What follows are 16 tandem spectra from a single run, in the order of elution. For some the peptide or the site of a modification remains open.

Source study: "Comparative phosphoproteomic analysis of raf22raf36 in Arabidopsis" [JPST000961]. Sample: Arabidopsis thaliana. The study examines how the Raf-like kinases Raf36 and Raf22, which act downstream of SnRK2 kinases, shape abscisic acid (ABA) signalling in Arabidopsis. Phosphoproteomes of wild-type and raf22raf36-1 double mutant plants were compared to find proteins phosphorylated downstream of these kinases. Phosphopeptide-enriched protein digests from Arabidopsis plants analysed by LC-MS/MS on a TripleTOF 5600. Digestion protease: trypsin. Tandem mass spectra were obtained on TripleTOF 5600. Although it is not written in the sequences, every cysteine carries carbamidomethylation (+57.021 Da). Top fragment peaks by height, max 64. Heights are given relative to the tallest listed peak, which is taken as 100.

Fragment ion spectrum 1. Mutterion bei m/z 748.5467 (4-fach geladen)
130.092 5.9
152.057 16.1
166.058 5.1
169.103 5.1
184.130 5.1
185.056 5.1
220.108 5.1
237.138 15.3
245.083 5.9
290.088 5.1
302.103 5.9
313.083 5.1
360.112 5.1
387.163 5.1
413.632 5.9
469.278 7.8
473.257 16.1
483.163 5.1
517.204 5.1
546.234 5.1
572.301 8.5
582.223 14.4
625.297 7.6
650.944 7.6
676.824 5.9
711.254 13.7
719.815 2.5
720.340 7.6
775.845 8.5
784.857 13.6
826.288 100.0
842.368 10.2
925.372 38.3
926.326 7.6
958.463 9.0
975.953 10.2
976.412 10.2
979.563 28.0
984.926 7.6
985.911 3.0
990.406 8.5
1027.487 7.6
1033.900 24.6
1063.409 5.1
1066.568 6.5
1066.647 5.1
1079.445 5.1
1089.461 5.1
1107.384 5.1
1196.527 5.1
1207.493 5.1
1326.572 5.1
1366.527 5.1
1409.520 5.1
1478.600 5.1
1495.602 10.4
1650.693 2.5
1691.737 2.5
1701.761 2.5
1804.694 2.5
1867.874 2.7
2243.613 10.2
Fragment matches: 572.301 = y4 | 958.463 = y8 | 720.340 = y12++ | 784.857 = y13++ | 842.368 = y14++ | 990.406 = y16++ | 1033.900 = y17++ | 237.138 = b2 | 582.223 = b5 | 711.254 = b6 | 826.288 = b7 | 925.372 = b8 | 775.845 = y13-H2O++ | 984.926 = y17-H3PO4++ | 387.163 = NSNA internal
Putative IDs: {"VHDDDEDVSS[+79.9663]EDENETHNSNAVYYK": "more likely than not", "VHDDDEDVS[+79.9663]SEDENETHNSNAVYYK": "less likely"}
The fragments leave the site open.
Measured neutral mass: 2990.158 Da

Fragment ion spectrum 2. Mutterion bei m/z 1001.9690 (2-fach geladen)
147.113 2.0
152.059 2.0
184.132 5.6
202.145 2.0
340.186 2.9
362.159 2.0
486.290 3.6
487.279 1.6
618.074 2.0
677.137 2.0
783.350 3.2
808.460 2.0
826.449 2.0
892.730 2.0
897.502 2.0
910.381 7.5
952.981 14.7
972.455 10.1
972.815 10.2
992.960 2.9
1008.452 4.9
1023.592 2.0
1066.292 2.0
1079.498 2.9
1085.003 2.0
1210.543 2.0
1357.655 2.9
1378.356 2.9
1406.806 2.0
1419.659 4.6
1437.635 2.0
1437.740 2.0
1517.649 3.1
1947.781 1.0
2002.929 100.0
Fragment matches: 147.113 = y1 | 486.290 = y4 | 897.502 = y9 | 1357.655 = y13 | 362.159 = b3 | 783.350 = b6 | 1517.649 = b14 | 808.460 = y8-H2O | 1008.452 = b9-H3PO4 | 1079.498 = b10-H3PO4 | 1419.659 = b14-H3PO4 | 952.981 = parent-H3PO4++ | 992.960 = parent-H2O++ | 2002.929 = parent | 340.186 = PLE internal
Putative IDs: {"SHHHFHVGS[+79.9663]APSGVPLEK": "highly likely", "SHHHFHVGSAPS[+79.9663]GVPLEK": "less likely"}
The fragments leave the site open.
Elemental formula: C86H128N27O27P | Error: +1.2 ppm | Measured neutral mass: 2001.923 Da

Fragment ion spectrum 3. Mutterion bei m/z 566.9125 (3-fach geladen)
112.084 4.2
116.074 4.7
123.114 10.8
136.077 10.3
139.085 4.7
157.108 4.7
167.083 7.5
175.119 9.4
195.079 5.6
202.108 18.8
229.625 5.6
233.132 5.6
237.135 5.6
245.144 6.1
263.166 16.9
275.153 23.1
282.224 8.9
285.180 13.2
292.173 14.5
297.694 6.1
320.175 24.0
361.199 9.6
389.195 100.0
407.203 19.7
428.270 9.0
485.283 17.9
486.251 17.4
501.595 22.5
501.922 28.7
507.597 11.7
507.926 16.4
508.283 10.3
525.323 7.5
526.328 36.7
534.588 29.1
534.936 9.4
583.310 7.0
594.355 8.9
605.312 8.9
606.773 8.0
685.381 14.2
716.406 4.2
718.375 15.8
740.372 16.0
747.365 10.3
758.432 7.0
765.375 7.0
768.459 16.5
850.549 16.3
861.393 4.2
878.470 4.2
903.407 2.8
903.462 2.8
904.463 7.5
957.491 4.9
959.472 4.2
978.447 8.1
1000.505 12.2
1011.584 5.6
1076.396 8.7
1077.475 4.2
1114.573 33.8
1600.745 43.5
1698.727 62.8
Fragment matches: 175.119 = y1 | 428.270 = y3 | 525.323 = y4 | 263.166 = y4++ | 606.773 = y9++ | 320.175 = b2 | 157.108 = y1-H2O | 594.355 = y5-H3PO4 | 1114.573 = y9-H3PO4 | 389.195 = b3-H3PO4 | 486.251 = b4-H3PO4 | 292.173 = a2 | 136.077 = immonium Y
Putative IDs: {"RYS[+79.9663]PPYYS[+79.9663]PPRR": "highly likely"}
Elemental formula: C71H105N21O24P2 | Error: +2.4 ppm | Measured neutral mass: 1697.716 Da

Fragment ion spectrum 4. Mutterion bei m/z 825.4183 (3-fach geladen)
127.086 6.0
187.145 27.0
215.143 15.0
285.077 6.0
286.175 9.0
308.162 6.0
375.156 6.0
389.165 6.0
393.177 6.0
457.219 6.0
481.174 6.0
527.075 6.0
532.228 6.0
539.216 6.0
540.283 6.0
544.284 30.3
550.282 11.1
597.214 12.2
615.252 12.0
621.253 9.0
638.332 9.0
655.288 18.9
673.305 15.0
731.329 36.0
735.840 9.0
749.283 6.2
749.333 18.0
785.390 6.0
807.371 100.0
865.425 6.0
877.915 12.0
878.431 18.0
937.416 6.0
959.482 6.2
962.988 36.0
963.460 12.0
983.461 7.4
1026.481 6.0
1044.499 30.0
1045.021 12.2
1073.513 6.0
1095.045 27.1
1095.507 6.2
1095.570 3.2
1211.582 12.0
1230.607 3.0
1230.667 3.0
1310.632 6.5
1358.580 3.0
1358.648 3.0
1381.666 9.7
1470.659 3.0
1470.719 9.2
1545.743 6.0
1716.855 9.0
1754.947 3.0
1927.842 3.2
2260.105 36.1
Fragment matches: 544.284 = y4 | 959.482 = y8 | 1470.719 = y12 | 735.840 = y12++ | 785.390 = y13++ | 877.915 = y15++ | 962.988 = y17++ | 1044.499 = y18++ | 1095.045 = y19++ | 2260.105 = y20 | 215.143 = b2 | 286.175 = b3 | 550.282 = b5 | 187.145 = a2 | 393.177 = ATYG internal
Putative IDs: {"TLATYGINAVCTHLGCVVPWNK": "highly likely"}
Elemental formula: C110H172N30O31S2 | Error: +3.4 ppm | Measured neutral mass: 2473.233 Da

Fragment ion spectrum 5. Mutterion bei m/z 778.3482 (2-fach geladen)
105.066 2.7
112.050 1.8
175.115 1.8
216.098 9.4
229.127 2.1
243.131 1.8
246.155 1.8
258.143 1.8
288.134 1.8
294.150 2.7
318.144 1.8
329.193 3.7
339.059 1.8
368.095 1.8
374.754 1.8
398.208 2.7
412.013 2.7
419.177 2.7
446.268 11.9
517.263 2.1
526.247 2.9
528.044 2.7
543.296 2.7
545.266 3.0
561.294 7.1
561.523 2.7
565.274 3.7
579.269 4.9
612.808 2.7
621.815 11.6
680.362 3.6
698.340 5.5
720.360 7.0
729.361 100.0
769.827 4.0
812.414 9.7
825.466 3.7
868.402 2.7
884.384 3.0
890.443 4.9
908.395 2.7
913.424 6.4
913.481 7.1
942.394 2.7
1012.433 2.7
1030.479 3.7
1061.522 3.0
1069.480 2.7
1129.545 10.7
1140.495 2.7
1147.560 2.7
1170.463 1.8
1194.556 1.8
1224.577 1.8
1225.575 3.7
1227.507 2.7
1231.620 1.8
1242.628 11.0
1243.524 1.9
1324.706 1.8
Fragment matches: 246.155 = y2 | 446.268 = y4 | 561.294 = y5 | 812.414 = y7 | 1140.495 = y9 | 1227.507 = y10 | 216.098 = b2 | 229.127 = y2-NH3 | 543.296 = y5-H2O | 1129.545 = y10-H3PO4 | 565.274 = y10-H3PO4++ | 1242.628 = y11-H3PO4 | 621.815 = y11-H3PO4++ | 398.208 = b4-H2O | 545.266 = b5-H2O | 1012.433 = b9-H3PO4 | 729.361 = parent-H3PO4++ | 769.827 = parent-NH3++
Putative IDs: {"SQLSFT[+79.9663]NHDSLAR": "about even", "SQLS[+79.9663]FTNHDSLAR": "about even"}
The fragments leave the site open.
Measured neutral mass: 1554.682 Da

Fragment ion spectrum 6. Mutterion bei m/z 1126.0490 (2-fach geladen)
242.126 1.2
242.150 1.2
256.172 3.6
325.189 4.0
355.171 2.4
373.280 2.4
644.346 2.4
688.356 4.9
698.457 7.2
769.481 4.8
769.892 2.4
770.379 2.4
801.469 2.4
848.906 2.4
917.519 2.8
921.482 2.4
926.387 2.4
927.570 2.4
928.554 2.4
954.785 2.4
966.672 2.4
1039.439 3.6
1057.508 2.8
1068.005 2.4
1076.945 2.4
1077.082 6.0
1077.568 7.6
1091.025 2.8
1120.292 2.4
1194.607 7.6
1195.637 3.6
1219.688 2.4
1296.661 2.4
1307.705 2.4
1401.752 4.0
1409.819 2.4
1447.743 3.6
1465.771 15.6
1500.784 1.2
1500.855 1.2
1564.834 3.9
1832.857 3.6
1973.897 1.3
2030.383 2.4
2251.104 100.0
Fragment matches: 373.280 = y3 | 698.457 = y6 | 769.481 = y7 | 1194.607 = y10 | 1307.705 = y11 | 1465.771 = y13 | 1564.834 = y14 | 1832.857 = y16 | 1057.508 = b10 | 1447.743 = y13-H2O | 688.356 = b7-H3PO4 | 926.387 = b9-H2O | 1973.897 = b18-H2O | 1077.082 = parent-H3PO4++ | 2251.104 = parent
Putative IDs: {"ALAYS[+79.9663]TVGTLDYM[+15.9949]APEVLLK": "about even", "ALAYST[+79.9663]VGTLDYM[+15.9949]APEVLLK": "less likely", "ALAY[+79.9663]STVGTLDYM[+15.9949]APEVLLK": "less likely"}
The fragments leave the site open.
Measured neutral mass: 2250.083 Da

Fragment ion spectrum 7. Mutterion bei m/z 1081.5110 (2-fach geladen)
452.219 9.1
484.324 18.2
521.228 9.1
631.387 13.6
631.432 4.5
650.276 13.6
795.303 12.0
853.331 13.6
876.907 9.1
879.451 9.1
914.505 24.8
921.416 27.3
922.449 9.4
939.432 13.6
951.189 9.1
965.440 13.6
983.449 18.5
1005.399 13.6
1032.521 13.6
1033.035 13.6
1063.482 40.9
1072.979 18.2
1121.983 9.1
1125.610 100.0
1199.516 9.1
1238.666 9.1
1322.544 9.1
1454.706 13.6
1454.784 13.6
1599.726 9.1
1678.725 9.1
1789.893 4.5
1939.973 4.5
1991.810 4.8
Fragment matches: 484.324 = y4 | 631.387 = y5 | 914.505 = y8 | 1125.610 = y10 | 1238.666 = y11 | 1454.784 = y13 | 795.303 = b8 | 1678.725 = b16 | 939.432 = b10-H3PO4 | 1032.521 = parent-H3PO4++ | 1072.979 = parent-NH3++
Putative IDs: {"ASS[+79.9663]GPDLSEIPNPADFPVIR": "about even", "AS[+79.9663]SGPDLSEIPNPADFPVIR": "about even", "ASSGPDLS[+79.9663]EIPNPADFPVIR": "less likely"}
The fragments leave the site open.
Measured neutral mass: 2161.007 Da

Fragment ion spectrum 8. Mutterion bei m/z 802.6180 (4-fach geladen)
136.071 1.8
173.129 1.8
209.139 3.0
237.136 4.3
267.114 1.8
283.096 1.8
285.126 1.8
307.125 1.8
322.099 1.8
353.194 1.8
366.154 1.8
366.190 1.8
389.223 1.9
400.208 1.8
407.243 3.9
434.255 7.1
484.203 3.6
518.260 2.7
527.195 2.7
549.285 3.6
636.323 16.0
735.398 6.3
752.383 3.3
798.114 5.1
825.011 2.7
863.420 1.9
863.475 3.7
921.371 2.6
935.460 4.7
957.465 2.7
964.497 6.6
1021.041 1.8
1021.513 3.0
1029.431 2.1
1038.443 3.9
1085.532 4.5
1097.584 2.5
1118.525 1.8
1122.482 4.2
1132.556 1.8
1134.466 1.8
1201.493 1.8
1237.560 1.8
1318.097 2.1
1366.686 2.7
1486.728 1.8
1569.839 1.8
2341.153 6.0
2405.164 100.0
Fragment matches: 434.255 = y4 | 549.285 = y5 | 636.323 = y6 | 735.398 = y7 | 964.497 = y10 | 518.260 = y11++ | 1366.686 = y14 | 921.371 = b17++ | 1038.443 = b19++ | 1122.482 = b21++ | 1201.493 = b23++ | 825.011 = b24+++ | 1029.431 = b19-H2O++ | 1237.560 = b25-H3PO4++ | 798.114 = parent-H2O++++
Putative IDs: {"TDGSTT[+79.9663]PAYAHGQHHSIFSPATGAVSDSSLK": "less likely", "TDGSTTPAY[+79.9663]AHGQHHSIFSPATGAVSDSSLK": "less likely", "TDGS[+79.9663]TTPAYAHGQHHSIFSPATGAVSDSSLK": "less likely", "T[+79.9663]DGSTTPAYAHGQHHSIFSPATGAVSDSSLK": "less likely"}
The fragments leave the site open.
Measured neutral mass: 3206.443 Da

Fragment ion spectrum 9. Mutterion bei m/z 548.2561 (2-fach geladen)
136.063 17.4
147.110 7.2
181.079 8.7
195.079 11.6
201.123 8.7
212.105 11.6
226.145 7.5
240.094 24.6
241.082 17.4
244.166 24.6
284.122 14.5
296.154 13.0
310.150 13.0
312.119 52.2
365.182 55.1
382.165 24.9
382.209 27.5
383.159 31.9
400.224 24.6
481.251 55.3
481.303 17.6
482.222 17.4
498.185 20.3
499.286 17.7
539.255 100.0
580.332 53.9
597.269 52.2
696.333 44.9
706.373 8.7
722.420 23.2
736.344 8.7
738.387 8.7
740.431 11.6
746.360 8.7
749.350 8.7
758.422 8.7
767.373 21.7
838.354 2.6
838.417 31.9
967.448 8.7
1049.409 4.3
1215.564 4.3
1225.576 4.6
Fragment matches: 147.110 = y1 | 244.166 = y2 | 597.269 = y5 | 696.333 = y6 | 767.373 = y7 | 838.417 = y8 | 967.448 = y9 | 400.224 = y4-H3PO4 | 499.286 = y5-H3PO4 | 749.350 = y7-H2O | 740.431 = y8-H3PO4 | 240.094 = b2-H2O | 241.082 = b2-NH3 | 312.119 = b3-NH3 | 382.165 = b4-H2O | 383.159 = b4-NH3 | 482.222 = b5-NH3 | 539.255 = parent-H2O++
Putative IDs: {"QEAAVVSS[+79.9663]PK": "almost certain"}
Elemental formula: C43H75N12O19P | Error: -3.0 ppm | Measured neutral mass: 1094.498 Da

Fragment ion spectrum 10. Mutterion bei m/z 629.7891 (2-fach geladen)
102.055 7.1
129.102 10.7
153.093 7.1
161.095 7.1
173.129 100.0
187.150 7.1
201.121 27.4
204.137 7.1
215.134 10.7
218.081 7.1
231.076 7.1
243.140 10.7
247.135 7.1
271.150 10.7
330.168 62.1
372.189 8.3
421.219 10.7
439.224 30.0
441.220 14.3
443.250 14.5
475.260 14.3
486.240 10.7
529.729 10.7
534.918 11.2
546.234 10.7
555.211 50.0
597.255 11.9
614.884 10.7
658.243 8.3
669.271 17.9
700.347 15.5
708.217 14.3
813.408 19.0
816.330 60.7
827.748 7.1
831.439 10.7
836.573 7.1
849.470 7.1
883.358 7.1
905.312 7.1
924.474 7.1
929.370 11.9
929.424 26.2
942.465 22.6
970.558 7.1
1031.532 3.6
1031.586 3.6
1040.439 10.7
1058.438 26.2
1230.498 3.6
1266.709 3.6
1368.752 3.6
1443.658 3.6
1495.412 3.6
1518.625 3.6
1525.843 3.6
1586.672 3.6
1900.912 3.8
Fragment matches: 204.137 = y2 | 555.211 = y5 | 669.271 = y6 | 816.330 = y7 | 929.424 = y8 | 1058.438 = y9 | 529.729 = y9++ | 201.121 = b2 | 330.168 = b3 | 443.250 = b4 | 129.102 = y1-H2O | 831.439 = y8-H3PO4 | 1040.439 = y9-H2O | 173.129 = a2 | 102.055 = immonium E
Putative IDs: {"SLEIFNPSS[+79.9663]GK": "more likely than not", "SLEIFNPS[+79.9663]SGK": "less likely"}
The fragments leave the site open.
Measured neutral mass: 1257.564 Da

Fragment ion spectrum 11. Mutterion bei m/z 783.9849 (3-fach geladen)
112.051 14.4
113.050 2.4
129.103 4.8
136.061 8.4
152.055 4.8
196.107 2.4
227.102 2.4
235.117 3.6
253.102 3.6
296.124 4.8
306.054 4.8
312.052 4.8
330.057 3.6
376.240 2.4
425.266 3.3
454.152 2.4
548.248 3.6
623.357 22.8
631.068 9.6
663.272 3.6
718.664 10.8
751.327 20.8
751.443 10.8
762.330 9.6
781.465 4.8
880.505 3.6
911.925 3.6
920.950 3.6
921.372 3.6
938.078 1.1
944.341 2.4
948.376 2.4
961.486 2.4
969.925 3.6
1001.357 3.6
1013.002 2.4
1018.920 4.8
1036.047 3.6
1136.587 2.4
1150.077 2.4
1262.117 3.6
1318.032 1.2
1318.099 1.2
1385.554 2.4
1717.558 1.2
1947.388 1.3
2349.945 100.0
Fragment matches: 425.266 = y3 | 623.357 = y5 | 751.443 = y6 | 376.240 = y6++ | 880.505 = y7 | 1018.920 = y17++ | 548.248 = b5 | 663.272 = b6 | 969.925 = y17-H3PO4++ | 296.124 = b3-H2O | 948.376 = b9-H3PO4 | 751.327 = parent-H3PO4+++ | 2349.945 = parent
Putative IDs: {"SPEPHDS[+79.9663]SEADS[+79.9663]AEKPTHIR": "about even", "SPEPHDSS[+79.9663]EADS[+79.9663]AEKPTHIR": "less likely"}
The fragments leave the site open.
Measured neutral mass: 2348.933 Da

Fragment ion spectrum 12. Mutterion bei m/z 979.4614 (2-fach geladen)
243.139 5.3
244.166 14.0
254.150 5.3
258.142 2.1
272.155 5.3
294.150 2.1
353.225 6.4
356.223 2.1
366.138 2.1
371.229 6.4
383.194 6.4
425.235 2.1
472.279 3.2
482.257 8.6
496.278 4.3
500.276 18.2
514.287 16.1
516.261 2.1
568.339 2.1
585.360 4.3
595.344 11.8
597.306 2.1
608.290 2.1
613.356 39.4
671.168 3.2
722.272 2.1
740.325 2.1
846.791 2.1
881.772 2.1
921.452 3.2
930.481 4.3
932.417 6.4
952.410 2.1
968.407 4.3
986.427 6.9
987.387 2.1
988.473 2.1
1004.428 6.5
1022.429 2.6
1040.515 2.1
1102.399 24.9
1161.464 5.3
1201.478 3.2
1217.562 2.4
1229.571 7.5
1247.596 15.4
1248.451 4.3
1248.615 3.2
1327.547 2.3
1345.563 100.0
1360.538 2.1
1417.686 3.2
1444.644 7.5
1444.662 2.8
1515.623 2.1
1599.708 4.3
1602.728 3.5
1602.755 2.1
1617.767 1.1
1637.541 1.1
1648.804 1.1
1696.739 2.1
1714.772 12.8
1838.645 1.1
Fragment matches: 244.166 = y2 | 472.279 = y4 | 1161.464 = y10 | 1345.563 = y12 | 1444.644 = y13 | 1602.728 = y15 | 243.139 = b2 | 356.223 = b3 | 514.287 = b5 | 613.356 = b6 | 1599.708 = b15 | 1714.772 = b16 | 1247.596 = y12-H3PO4 | 1327.547 = y12-H2O | 1417.686 = y14-H3PO4 | 425.235 = b4-H2O | 496.278 = b5-H2O | 595.344 = b6-H2O | 1696.739 = b16-H2O | 585.360 = a6 | 930.481 = parent-H3PO4++ | 371.229 = LSAV internal
Putative IDs: {"LELSAVPSSYSS[+79.9663]GQLDPK": "about even", "LELSAVPSSYS[+79.9663]SGQLDPK": "less likely", "LELSAVPSS[+79.9663]YSSGQLDPK": "less likely", "LELSAVPS[+79.9663]SYSSGQLDPK": "less likely"}
The fragments leave the site open.
Measured neutral mass: 1956.908 Da

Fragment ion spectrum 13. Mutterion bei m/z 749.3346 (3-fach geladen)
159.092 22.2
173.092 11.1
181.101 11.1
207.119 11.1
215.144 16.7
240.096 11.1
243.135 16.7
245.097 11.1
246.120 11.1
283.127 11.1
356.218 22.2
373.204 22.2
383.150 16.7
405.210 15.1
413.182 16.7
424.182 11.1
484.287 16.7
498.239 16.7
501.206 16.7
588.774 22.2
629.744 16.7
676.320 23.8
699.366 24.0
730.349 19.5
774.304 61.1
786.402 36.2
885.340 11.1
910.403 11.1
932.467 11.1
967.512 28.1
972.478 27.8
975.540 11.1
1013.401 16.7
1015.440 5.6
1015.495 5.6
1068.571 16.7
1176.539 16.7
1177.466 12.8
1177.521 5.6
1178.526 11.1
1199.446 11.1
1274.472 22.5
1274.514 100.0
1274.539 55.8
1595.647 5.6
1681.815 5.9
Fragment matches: 373.204 = y3 | 774.304 = y6 | 1177.466 = y9 | 1274.514 = y10 | 243.135 = b2 | 356.218 = b3 | 699.366 = b6 | 786.402 = b7 | 972.478 = b8 | 676.320 = y6-H3PO4 | 885.340 = y7-NH3 | 1013.401 = y8-NH3 | 1176.539 = y10-H3PO4 | 588.774 = y10-H3PO4++ | 245.097 = PM[+15.9949] internal | 159.092 = immonium W
Putative IDs: {"IELQSQSWPM[+15.9949]QQSFS[+79.9663]PEK": "highly likely"}
Elemental formula: C95H145N24O35PS | Error: +2.5 ppm | Measured neutral mass: 2244.982 Da

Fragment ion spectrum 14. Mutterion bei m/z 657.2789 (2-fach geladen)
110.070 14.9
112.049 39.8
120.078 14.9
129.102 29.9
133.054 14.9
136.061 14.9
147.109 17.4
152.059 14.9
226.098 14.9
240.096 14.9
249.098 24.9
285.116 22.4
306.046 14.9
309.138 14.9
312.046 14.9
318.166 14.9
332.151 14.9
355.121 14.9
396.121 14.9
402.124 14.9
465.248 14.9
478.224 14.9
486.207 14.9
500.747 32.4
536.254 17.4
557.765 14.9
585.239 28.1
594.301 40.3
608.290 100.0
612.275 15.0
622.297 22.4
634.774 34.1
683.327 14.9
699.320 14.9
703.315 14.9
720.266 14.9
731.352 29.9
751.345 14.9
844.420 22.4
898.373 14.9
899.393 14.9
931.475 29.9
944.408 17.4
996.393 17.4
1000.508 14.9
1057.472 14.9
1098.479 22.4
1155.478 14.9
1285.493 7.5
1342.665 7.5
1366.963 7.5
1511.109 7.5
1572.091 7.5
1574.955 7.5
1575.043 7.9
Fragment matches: 465.248 = y4 | 594.301 = y5 | 731.352 = y6 | 844.420 = y7 | 931.475 = y8 | 1098.479 = y9 | 720.266 = b6 | 996.393 = b8 | 129.102 = y1-H2O | 1000.508 = y9-H3PO4 | 500.747 = y9-H3PO4++ | 557.765 = y10-H3PO4++ | 285.116 = b3-H3PO4 | 622.297 = b6-H3PO4 | 751.345 = b7-H3PO4 | 478.224 = b9-H3PO4++ | 608.290 = parent-H3PO4++ | 110.070 = immonium H
Putative IDs: {"TNS[+79.9663]SLHEFGNK": "highly likely", "TNSS[+79.9663]LHEFGNK": "less likely"}
The fragments leave the site open.
Elemental formula: C52H81N16O22P | Error: -1.3 ppm | Measured neutral mass: 1312.543 Da

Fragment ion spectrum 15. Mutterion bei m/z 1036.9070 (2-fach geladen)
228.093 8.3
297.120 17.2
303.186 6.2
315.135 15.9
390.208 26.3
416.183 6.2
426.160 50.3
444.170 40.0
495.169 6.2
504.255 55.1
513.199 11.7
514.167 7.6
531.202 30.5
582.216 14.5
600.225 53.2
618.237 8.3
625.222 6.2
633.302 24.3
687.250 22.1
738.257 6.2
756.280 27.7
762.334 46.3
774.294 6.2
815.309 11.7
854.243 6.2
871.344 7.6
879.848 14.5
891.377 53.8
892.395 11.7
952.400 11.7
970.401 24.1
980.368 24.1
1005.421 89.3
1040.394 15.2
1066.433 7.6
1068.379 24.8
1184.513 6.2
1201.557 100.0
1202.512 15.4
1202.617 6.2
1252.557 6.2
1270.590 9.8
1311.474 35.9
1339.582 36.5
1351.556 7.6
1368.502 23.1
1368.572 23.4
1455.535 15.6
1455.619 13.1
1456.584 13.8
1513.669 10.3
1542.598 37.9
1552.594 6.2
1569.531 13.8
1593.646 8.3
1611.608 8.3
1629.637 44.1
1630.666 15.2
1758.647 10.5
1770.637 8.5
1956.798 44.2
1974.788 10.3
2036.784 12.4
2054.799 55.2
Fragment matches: 390.208 = y3 | 504.255 = y4 | 633.302 = y5 | 762.334 = y6 | 891.377 = y7 | 1005.421 = y8 | 1201.557 = y10 | 1542.598 = y13 | 1629.637 = y14 | 815.309 = y14++ | 1758.647 = y15 | 879.848 = y15++ | 980.368 = y17++ | 228.093 = b2 | 315.135 = b3 | 444.170 = b4 | 531.202 = b5 | 618.237 = b6 | 1068.379 = b10 | 1311.474 = b12 | 1569.531 = b14 | 1770.637 = b16 | 1184.513 = y10-NH3 | 1270.590 = y11-H3PO4 | 1611.608 = y14-H2O | 297.120 = b3-H2O | 426.160 = b4-H2O | 513.199 = b5-H2O | 600.225 = b6-H2O | 687.250 = b7-H2O | 774.294 = b8-H3PO4 | 854.243 = b8-H2O | 871.344 = b9-H3PO4 | 970.401 = b10-H3PO4 | 1040.394 = a10
Putative IDs: {"[+42.0106]-ANSESSSS[+79.9663]PVNEEENSQR": "highly likely", "[+42.0106]-ANSESSS[+79.9663]SPVNEEENSQR": "less likely"}
The fragments leave the site open.
Elemental formula: C76H122N25O41P | Error: +1.3 ppm | Measured neutral mass: 2071.799 Da

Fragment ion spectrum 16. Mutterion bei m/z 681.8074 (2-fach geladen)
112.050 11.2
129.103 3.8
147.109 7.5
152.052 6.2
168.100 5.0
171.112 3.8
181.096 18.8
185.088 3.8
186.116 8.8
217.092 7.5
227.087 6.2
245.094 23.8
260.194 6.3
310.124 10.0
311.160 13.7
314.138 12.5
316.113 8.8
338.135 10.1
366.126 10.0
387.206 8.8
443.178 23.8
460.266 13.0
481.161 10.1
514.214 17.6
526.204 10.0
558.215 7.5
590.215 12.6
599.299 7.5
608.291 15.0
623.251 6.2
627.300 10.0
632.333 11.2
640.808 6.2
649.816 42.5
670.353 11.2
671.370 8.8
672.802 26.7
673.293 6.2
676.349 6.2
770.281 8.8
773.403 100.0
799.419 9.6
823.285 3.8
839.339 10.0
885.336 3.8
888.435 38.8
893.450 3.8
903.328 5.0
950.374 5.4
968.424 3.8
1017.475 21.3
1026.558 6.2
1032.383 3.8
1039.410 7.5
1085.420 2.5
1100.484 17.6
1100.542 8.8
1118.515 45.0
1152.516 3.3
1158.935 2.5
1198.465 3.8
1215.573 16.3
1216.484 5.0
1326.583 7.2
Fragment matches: 260.194 = y2 | 676.349 = y6 | 773.403 = y7 | 387.206 = y7++ | 888.435 = y8 | 1017.475 = y9 | 1118.515 = y10 | 1215.573 = y11 | 608.291 = y11++ | 245.094 = b2 | 590.215 = b5 | 903.328 = b8 | 1032.383 = b9 | 1216.484 = b11 | 129.103 = y1-H2O | 181.096 = b2-CH4SO | 227.087 = b2-H2O | 839.339 = b8-CH4SO | 885.336 = b8-H2O | 1085.420 = b10-H2O | 672.802 = parent-H2O++ | 673.293 = parent-NH3++ | 316.113 = DEA internal | 443.178 = PTED internal | 514.214 = PTDEA internal | 627.300 = PTDEAL internal
Putative IDs: {"M[+15.9949]PTEDPTDEALK": "almost certain"}
Elemental formula: C56H91N13O24S | Error: -1.3 ppm | Measured neutral mass: 1361.600 Da